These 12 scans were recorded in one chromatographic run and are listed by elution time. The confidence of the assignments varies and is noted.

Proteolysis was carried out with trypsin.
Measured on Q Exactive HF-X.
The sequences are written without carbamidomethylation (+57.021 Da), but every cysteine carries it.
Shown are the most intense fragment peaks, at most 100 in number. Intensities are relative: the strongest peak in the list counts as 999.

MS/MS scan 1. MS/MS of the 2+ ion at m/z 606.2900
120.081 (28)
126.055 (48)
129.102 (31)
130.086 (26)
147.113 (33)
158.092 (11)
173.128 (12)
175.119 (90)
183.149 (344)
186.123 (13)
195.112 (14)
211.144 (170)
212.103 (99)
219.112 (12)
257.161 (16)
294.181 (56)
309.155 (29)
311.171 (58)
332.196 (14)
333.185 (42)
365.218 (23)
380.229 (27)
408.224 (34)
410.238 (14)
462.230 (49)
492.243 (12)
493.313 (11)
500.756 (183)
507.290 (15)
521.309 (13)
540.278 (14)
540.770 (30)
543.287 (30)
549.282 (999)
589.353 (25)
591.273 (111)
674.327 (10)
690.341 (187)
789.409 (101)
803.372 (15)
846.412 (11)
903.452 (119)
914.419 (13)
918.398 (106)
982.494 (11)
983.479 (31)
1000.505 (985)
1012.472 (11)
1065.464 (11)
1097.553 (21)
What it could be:
- SRALDMEDFK	90%
Fragment ions: imm F at 120.081, y1-18 at 129.102, y1-17 at 130.086, y1 at 147.113, y2 at 294.181, b5 at 543.287, b6 at 674.327, b7 at 803.372, b8 at 918.398, b9 at 1065.464
Probable co-eluting peptide: LPPNVVEESAR, 2+, precursor 605.82. Ions: y1 at 175.119, b2 at 211.144, y3 at 333.185, y4 at 462.230, b5 at 521.309, y5 at 591.273, y6 at 690.341, y7 at 789.409, y8 at 903.452, y9 at 1000.505, y10 at 1097.553

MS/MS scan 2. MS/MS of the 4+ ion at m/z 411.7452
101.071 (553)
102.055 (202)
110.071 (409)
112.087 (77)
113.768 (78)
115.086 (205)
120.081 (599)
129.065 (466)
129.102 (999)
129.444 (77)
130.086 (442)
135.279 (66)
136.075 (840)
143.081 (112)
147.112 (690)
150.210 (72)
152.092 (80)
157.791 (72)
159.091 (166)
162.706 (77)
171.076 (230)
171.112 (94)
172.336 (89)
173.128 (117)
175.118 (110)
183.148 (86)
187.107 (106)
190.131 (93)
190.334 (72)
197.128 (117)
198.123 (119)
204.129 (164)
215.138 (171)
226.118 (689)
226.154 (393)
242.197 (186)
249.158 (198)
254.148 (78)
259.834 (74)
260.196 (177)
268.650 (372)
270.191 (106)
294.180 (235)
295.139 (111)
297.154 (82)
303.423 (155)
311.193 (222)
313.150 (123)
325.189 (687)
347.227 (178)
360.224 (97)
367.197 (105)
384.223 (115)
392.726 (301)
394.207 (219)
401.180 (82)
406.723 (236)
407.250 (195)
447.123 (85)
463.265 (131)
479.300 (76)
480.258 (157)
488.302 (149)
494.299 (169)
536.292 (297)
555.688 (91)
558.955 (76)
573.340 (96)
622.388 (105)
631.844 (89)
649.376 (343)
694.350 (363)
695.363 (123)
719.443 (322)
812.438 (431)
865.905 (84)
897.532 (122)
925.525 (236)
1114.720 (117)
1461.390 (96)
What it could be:
- RIHELYLPKFSIK	99%
Fragment ions: imm E at 102.055, imm H at 110.071, imm R-17 at 112.087, imm F at 120.081, y1-18 at 129.102, y1-17 at 130.086, imm Y at 136.075, y1 at 147.112, b3(2+) at 204.129, int. PK at 226.154, a2 at 242.197, y2 at 260.196, b4(2+) at 268.650, b2 at 270.191, b5(2+) at 325.189, y3 at 347.227, y6(2+) at 360.224, b9(3+) at 384.223, b6(2+) at 406.723, b3 at 407.250, b7(2+) at 463.265, y4 at 494.299, b4 at 536.292, int. PKFSI at 573.340, y5 at 622.388, b5 at 649.376, y6 at 719.443, b6 at 812.438, a7 at 897.532, b7 at 925.525

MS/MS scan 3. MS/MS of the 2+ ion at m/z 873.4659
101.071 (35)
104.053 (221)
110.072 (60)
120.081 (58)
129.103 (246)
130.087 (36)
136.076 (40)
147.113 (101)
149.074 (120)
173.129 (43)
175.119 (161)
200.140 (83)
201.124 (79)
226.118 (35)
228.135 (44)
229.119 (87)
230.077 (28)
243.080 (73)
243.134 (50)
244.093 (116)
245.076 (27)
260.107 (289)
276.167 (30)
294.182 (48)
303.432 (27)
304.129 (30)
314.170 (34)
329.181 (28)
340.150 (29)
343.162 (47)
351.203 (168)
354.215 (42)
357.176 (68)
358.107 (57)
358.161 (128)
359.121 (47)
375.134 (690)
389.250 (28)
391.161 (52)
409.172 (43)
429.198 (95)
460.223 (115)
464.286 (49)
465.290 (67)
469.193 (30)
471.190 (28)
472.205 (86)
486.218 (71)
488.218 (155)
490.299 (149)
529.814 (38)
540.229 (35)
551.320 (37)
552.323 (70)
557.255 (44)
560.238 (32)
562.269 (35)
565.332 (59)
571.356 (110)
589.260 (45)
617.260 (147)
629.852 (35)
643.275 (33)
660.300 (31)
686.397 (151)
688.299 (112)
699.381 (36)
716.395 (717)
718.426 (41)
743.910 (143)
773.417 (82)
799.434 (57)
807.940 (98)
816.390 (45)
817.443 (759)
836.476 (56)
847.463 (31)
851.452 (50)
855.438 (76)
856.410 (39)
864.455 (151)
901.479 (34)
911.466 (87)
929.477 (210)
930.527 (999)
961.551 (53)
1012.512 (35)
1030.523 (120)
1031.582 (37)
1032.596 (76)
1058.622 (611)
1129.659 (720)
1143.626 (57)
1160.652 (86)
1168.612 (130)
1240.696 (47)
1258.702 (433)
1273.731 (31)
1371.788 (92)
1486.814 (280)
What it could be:
- MQDLEAKLTPETLTR	90%
Fragment ions: imm Q at 101.071, imm M at 104.053, y1 at 175.119, int. AK at 200.140, int. DL-28 at 201.124, int. DL at 229.119, b2-17 at 243.080, int. LE at 243.134, int. QD at 244.093, b2 at 260.107, y2 at 276.167, int. LEA at 314.170, int. EAK at 329.181, int. DLE-18 at 340.150, int. QDL at 357.176, b3-17 at 358.107, int. DLE at 358.161, b3 at 375.134, y3 at 389.250, int. DLEA at 429.198, a4 at 460.223, b4-17 at 471.190, int. QDLE at 486.218, b4 at 488.218, y4 at 490.299, y9(2+) at 529.814, y10(2+) at 565.332, b5 at 617.260, y11(2+) at 629.852, a6 at 660.300, y12(2+) at 686.397, b6 at 688.299, y6 at 716.395, y13(2+) at 743.910, y7-18 at 799.434, y14(2+) at 807.940, b7 at 816.390, y7 at 817.443, p-18(2+) at 864.455, a8 at 901.479, b8-18 at 911.466, b8 at 929.477, y8 at 930.527, b9-18 at 1012.512, b9 at 1030.523, y9 at 1058.622, y10 at 1129.659, y11-18 at 1240.696, y11 at 1258.702, y12 at 1371.788, y13 at 1486.814

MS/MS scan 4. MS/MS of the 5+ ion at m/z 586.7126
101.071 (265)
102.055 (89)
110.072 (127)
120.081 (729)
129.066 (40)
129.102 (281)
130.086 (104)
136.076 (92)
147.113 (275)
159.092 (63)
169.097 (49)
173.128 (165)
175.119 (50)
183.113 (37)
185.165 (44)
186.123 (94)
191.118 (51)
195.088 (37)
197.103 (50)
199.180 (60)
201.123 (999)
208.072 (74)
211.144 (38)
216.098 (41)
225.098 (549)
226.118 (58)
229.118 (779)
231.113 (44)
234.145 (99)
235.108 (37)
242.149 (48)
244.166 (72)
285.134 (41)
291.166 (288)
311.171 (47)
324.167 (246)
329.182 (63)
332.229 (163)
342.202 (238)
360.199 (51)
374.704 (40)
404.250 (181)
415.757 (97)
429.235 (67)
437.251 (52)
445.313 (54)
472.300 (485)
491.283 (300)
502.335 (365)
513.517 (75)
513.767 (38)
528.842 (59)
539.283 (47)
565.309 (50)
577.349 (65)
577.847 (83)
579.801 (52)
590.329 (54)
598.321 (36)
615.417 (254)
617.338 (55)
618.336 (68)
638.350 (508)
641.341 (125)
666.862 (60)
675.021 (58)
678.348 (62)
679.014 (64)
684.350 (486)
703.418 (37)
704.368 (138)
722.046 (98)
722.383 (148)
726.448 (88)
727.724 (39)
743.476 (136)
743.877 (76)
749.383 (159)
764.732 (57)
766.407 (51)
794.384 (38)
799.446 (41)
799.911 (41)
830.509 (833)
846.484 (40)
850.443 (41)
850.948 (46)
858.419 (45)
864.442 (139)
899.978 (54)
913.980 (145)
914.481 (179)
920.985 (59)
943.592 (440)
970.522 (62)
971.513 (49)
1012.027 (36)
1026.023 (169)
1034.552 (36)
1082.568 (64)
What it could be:
- SHVLQLTNHQVHRLEEELQFSLGSK	99%
Fragment ions: imm Q at 101.071, imm E at 102.055, imm H at 110.072, imm F at 120.081, y1-18 at 129.102, y1-17 at 130.086, y1 at 147.113, a2 at 197.103, b2 at 225.098, y2 at 234.145, y3 at 291.166, int. LTN-18 at 311.171, b3 at 324.167, int. LTN at 329.182, y7-18(2+) at 374.704, y4 at 404.250, b4 at 437.251, y5 at 491.283, b5 at 565.309, b10(2+) at 579.801, b15(3+) at 598.321, y6 at 638.350, b16(3+) at 641.341, b17(3+) at 684.350, b18(3+) at 722.046, b18(3+) 13C at 722.383, y7-17 at 749.383, b19(3+) at 764.732, y7 at 766.407, b17(2+) at 1026.023, b18(2+) at 1082.568

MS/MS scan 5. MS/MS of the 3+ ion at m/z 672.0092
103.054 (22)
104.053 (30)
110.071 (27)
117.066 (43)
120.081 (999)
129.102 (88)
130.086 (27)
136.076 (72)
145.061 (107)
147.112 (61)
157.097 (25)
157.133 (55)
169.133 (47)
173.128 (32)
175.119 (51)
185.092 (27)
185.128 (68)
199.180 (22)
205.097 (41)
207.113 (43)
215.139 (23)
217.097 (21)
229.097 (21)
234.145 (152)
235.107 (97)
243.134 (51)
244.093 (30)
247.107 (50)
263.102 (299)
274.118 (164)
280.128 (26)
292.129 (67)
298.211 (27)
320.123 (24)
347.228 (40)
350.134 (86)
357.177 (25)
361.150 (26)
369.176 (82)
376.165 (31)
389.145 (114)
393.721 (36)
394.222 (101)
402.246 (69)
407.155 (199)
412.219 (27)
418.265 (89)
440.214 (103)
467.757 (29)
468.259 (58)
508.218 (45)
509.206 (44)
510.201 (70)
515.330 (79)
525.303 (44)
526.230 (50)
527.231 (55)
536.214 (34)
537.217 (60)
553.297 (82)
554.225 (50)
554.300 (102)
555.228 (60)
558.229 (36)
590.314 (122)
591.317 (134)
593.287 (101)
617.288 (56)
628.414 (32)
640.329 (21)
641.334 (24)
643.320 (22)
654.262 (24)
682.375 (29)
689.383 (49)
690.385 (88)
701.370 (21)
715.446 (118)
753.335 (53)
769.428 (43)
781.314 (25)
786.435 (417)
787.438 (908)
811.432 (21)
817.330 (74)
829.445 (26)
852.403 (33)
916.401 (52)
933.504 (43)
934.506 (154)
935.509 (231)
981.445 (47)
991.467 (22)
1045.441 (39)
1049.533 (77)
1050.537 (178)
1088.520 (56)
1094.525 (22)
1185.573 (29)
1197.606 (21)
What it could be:
- SPPSVTLFPPSTEELNGNK	90%
Fragment ions: imm F at 120.081, y1-18 at 129.102, y1-17 at 130.086, y1 at 147.112, a2 at 157.097, b2 at 185.092, b4 at 369.176, y11(2+) at 593.287, b7 at 682.375, b8-18 at 811.432, b8 at 829.445, y9 at 991.467, y10 at 1088.520, y11 at 1185.573

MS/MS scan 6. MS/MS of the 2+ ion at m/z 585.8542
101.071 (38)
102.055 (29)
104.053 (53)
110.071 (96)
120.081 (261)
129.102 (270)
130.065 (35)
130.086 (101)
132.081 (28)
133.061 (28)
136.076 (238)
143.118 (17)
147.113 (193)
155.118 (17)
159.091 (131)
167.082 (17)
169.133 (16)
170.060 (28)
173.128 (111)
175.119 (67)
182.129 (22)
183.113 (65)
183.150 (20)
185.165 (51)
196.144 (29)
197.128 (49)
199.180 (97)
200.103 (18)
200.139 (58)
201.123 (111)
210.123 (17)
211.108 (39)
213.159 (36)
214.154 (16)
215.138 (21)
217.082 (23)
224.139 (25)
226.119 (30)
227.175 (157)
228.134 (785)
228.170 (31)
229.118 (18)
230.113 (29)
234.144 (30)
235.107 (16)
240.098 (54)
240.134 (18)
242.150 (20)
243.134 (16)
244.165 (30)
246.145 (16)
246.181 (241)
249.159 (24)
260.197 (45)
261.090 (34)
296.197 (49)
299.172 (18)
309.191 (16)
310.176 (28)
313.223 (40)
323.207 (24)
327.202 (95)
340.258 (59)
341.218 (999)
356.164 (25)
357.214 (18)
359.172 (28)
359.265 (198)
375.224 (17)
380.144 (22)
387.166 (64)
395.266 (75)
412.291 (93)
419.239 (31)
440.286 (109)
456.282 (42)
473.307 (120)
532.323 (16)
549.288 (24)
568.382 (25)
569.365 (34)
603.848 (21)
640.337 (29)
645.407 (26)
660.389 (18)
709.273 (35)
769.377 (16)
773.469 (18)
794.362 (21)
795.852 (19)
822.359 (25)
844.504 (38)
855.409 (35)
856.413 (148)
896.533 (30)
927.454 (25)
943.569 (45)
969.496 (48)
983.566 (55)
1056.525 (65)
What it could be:
- QVVAQILPFR	99%
Fragment ions: a1 at 101.071, imm F at 120.081, y1 at 175.119, a2 at 200.139, b2-18 at 210.123, b2-17 at 211.108, b2 at 228.134, int. VAQ at 299.172, b3-18 at 309.191, b3-17 at 310.176, y5(2+) at 323.207, b3 at 327.202, y3 at 419.239, y4 at 532.323, y5 at 645.407, y6 at 773.469, y7 at 844.504, y8 at 943.569

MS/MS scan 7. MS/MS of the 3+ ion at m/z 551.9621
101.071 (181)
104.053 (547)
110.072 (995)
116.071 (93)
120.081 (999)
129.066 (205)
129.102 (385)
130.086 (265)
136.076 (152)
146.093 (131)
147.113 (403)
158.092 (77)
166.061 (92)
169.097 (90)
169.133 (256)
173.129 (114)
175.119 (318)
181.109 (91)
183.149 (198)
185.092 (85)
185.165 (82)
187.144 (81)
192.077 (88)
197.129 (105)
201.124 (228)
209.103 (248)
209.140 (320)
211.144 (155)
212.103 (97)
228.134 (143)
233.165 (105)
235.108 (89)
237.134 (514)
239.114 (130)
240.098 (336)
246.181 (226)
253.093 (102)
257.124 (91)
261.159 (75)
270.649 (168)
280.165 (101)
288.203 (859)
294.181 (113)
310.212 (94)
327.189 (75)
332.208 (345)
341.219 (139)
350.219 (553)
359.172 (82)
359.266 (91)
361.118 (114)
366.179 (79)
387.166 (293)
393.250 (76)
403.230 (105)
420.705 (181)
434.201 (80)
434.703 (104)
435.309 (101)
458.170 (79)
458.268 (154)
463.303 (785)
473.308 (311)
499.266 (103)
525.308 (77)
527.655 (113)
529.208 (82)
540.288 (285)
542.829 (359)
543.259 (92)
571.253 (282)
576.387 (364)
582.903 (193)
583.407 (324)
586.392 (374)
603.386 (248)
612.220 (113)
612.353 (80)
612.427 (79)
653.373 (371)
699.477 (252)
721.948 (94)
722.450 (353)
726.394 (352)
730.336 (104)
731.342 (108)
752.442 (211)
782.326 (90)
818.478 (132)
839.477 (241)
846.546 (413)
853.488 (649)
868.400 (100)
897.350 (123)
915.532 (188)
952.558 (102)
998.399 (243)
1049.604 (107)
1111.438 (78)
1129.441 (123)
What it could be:
- MNDPLPAPSQPIVFK	99%
Fragment ions: imm Q at 101.071, imm M at 104.053, imm F at 120.081, y1-18 at 129.102, y1-17 at 130.086, y1 at 147.113, y3(2+) at 197.129, y2 at 294.181, b3 at 361.118, y3 at 393.250, b4 at 458.170, y8(2+) at 458.268, a5 at 543.259, b5 at 571.253, y5 at 603.386, y7 at 818.478, y8 at 915.532
Probable co-eluting peptide: HVIIIMTDGLHNMGGDPVTVIHDIR, 5+, precursor 551.49. Ions: y1 at 175.119, b2 at 237.134, y2 at 288.203, b3 at 350.219, y3 at 403.230, b4 at 463.303, y4 at 540.288, b5 at 576.387, y5 at 653.373, y6 at 752.442, y7 at 853.488, y8 at 952.558, y9 at 1049.604

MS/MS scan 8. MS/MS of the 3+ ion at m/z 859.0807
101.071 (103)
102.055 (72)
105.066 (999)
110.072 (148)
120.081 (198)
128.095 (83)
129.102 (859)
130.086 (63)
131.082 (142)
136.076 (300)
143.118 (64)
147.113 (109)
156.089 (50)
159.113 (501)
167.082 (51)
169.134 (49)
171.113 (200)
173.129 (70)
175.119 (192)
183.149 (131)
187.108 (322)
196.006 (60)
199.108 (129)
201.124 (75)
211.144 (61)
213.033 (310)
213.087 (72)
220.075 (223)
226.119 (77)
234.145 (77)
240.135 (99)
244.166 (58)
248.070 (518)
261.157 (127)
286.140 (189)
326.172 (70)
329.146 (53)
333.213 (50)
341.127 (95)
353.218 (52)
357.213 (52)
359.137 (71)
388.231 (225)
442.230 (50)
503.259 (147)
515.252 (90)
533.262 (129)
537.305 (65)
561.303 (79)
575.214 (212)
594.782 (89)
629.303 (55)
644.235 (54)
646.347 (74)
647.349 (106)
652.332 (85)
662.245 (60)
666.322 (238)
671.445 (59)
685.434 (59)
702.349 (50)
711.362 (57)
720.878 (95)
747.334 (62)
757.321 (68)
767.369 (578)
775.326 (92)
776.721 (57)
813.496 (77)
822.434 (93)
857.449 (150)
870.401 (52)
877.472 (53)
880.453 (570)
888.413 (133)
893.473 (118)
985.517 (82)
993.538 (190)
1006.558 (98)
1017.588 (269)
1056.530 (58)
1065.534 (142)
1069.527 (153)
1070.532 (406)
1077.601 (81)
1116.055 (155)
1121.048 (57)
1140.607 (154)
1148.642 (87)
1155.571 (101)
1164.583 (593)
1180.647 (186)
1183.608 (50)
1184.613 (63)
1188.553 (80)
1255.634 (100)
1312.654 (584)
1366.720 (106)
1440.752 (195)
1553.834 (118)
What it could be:
- SCPTCTDSLLKGDFIITYDVNR	99%
Fragment ions: imm F at 120.081, imm Y at 136.076, y1 at 175.119, a2 at 220.075, b2 at 248.070, int. DVN at 329.146, int. CPT-18 at 341.127, int. CPT at 359.137, y3 at 388.231, y4 at 503.259, int. PTCTD at 575.214, int. PTCTDS at 662.245, y5 at 666.322, y12(2+) at 720.878, y6 at 767.369, y20(3+) at 776.721, y15(2+) at 877.472, y7 at 880.453, y17(2+) at 985.517, y8 at 993.538, y18-18(2+) at 1056.530, y18(2+) at 1065.534, y19(2+) at 1116.055, y9 at 1140.607, y20-18(2+) at 1155.571, y20(2+) at 1164.583, y10 at 1255.634, y11 at 1312.654, y12 at 1440.752, y13 at 1553.834

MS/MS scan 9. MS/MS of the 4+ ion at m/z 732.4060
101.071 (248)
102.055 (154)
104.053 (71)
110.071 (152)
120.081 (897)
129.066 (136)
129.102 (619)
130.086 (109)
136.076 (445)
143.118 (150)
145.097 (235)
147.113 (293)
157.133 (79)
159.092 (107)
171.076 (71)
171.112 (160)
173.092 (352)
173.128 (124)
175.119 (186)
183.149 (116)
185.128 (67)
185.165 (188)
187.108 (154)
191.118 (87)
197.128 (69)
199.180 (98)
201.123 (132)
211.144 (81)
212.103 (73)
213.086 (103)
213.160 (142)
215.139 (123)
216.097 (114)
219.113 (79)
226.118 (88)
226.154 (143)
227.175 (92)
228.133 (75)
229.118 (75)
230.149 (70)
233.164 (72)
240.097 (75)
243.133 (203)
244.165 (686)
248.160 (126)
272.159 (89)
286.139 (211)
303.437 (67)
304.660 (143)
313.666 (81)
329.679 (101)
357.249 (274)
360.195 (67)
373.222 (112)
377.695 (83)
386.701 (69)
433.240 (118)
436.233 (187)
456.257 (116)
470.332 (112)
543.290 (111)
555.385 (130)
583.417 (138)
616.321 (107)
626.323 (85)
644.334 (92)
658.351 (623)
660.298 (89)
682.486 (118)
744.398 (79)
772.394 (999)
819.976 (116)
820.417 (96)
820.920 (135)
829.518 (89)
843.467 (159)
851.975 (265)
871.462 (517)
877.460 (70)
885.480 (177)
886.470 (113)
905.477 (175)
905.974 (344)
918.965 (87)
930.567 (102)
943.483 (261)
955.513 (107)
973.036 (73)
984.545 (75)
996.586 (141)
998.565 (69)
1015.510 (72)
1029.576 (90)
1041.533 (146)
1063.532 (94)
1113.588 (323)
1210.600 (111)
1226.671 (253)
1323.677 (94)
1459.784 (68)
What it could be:
- KTLLVQAGGQIEQISQSFLLNPQGQTK	90%
Fragment ions: imm Q at 101.071, imm E at 102.055, imm F at 120.081, y1-18 at 129.102, y1-17 at 130.086, y1 at 147.113, b2 at 230.149, y2 at 248.160, y6(2+) at 329.679, y7-18(2+) at 377.695, y7(2+) at 386.701, y4 at 433.240, y5-18 at 543.290, b5 at 555.385, y6 at 658.351, y7 at 772.394, y8 at 885.480, b10 at 996.586, y9 at 998.565, y21-18(2+) at 1113.588

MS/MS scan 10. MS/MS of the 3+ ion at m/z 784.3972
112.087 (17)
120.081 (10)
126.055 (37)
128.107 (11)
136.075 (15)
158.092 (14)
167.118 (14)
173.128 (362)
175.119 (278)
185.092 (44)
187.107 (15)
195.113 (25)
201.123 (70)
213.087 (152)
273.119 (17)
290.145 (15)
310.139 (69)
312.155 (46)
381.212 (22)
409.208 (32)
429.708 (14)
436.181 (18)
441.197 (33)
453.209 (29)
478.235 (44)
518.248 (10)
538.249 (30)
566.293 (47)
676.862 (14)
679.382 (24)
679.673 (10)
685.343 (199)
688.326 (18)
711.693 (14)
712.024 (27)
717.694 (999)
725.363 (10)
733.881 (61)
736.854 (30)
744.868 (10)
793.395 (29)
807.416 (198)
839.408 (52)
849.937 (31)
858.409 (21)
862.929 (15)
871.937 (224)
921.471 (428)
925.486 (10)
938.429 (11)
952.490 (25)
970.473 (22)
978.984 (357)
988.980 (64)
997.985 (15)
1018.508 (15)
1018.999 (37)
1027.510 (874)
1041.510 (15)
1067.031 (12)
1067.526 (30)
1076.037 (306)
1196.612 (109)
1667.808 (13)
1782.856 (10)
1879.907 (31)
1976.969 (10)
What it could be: no reliable match

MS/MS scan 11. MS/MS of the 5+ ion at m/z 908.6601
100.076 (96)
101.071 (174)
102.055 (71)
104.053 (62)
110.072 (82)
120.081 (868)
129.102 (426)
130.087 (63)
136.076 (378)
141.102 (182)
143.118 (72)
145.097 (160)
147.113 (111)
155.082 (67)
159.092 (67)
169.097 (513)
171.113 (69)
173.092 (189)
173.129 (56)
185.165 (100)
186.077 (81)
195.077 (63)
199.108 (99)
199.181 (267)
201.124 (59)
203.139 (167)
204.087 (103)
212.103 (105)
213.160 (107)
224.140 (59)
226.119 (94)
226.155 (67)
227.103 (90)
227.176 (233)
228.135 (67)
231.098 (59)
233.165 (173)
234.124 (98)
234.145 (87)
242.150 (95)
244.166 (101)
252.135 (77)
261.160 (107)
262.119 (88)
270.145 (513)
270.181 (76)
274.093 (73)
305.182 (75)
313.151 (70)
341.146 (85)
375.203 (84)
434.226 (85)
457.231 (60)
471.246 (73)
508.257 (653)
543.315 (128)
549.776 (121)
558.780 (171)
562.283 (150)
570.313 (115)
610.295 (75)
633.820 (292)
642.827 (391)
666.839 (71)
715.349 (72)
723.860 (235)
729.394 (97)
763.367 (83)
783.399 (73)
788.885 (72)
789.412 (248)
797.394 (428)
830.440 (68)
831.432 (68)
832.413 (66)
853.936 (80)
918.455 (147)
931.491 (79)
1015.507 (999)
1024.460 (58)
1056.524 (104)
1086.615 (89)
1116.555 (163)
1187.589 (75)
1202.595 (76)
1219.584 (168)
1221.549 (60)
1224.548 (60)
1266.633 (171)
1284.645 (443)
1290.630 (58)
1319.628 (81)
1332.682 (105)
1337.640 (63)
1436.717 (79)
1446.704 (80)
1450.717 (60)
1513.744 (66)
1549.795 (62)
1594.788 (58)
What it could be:
- ILEDVKQDDYLNFILFSGDVTTWKDSLVPATPENIQEASK	99%
Fragment ions: imm Q at 101.071, imm E at 102.055, imm F at 120.081, y1-18 at 129.102, y1-17 at 130.087, imm Y at 136.076, int. PA-28 at 141.102, int. AT-28 at 145.097, y1 at 147.113, int. AT-18 at 155.082, imm W at 159.092, int. PA at 169.097, int. TP-28 at 171.113, int. AT at 173.092, int. VT-28 at 173.129, int. LV-28 at 185.165, int. TP at 199.108, a2 at 199.181, int. VT at 201.124, int. LV at 213.160, int. PE at 227.103, b2 at 227.176, int. LN at 228.135, int. FI-28 at 233.165, int. NF-28 at 234.124, y2 at 234.145, int. IQ at 242.150, int. PAT-18 at 252.135, int. FI at 261.160, int. NF at 262.119, int. PAT at 270.145, y3 at 305.182, int. PEN at 341.146, int. LNF at 375.203, y4 at 434.226, int. LEDV at 457.231, b4 at 471.246, y9(2+) at 508.257, y10-18(2+) at 549.776, y10(2+) at 558.780, y5 at 562.283, b5 at 570.313, b10(2+) at 610.295, y12-18(2+) at 633.820, y12(2+) at 642.827, b11(2+) at 666.839, b12-17(2+) at 715.349, b12(2+) at 723.860, b13-17(2+) at 788.885, y7 at 789.412, b13(2+) at 797.394, b14(2+) at 853.936, y8 at 918.455, y9 at 1015.507, b9 at 1056.524, y10 at 1116.555, y11 at 1187.589, b10 at 1219.584, y12-18 at 1266.633, y12 at 1284.645, b11 at 1332.682, b12 at 1446.704, b26-17(2+) at 1513.744

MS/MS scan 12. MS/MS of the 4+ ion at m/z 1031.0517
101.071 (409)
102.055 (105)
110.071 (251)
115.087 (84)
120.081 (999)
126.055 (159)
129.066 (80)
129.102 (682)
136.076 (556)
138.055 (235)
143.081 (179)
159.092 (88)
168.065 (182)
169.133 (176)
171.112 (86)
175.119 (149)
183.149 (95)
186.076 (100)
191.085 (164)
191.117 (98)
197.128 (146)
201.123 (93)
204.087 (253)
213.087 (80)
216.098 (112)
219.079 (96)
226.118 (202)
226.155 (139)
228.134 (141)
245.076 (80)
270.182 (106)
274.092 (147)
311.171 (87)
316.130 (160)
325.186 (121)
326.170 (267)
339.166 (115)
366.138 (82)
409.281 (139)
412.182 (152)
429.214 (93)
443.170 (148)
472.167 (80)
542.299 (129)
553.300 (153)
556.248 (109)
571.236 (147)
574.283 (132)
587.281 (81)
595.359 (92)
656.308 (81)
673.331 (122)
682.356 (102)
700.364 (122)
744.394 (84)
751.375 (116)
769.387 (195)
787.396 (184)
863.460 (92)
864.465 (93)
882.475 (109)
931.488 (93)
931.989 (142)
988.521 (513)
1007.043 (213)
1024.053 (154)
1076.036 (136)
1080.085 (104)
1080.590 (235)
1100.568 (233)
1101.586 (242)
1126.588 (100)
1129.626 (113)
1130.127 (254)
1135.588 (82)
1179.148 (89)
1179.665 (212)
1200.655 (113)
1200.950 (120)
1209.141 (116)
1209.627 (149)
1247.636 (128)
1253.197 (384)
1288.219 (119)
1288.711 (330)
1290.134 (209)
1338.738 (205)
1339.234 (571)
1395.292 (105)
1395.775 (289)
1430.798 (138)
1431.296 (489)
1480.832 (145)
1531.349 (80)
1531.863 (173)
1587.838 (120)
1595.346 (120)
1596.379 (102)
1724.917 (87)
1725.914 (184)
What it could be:
- SMQGGLVGSDETVALTAFVVIALHHGLAVFPEKNSEQLR	90%
Fragment ions: imm Q at 101.071, imm E at 102.055, imm H at 110.071, imm F at 120.081, y1 at 175.119, a2 at 191.085, b2 at 219.079, int. GGL at 228.134, int. GLV at 270.182, b5-18 at 443.170, b6-18 at 556.248, b7-17 at 656.308, b7 at 673.331, y12-18(2+) at 700.364, y16(2+) at 931.488, y16(2+) 13C at 931.989, y19(2+) at 1080.085, y19(2+) 13C at 1080.590, y9 at 1100.568, y20(2+) at 1129.626, y20(2+) 13C at 1130.127, y21(2+) at 1179.148, y10 at 1247.636, y23(2+) at 1288.219, y23(2+) 13C at 1288.711, y24(2+) at 1338.738, y24(2+) 13C at 1339.234, y25(2+) at 1395.292, y26(2+) at 1430.798, y14 at 1587.838, y29(2+) at 1595.346, y15 at 1724.917